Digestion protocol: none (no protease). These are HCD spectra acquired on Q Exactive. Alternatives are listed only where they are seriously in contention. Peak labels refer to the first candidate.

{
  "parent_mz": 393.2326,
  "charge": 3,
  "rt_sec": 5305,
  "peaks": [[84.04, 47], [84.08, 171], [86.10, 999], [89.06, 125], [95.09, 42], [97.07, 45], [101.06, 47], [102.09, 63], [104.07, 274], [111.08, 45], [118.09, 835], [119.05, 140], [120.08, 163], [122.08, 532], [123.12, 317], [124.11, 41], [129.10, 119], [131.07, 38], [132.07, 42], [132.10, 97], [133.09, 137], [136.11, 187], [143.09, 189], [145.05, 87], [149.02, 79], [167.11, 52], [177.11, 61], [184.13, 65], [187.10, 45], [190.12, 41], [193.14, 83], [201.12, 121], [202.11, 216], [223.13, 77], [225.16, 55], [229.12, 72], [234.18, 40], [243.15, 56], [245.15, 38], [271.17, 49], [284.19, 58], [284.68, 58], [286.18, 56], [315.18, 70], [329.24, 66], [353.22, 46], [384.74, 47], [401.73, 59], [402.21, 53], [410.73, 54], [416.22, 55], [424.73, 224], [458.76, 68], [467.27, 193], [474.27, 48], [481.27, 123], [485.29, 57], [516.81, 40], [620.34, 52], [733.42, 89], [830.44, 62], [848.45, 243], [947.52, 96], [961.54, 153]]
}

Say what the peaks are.
y1 +V: 118.09
b5: 620.34
b6 +L: 733.42
b7 +D: 848.45
b7++: 424.73
b8 +L: 961.54
b8++: 481.27
b7-H2O: 830.44
b7-NH3++: 416.22
Imm-E-H2O: 84.04
Imm-K-NH3: 84.08
Imm-L/I: 86.10
Imm-F: 120.08

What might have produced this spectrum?
KEKSFLDLVV
Match probability: 0.99
Runners-up: none in contention

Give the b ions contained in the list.
b5, b6, b7 and b8.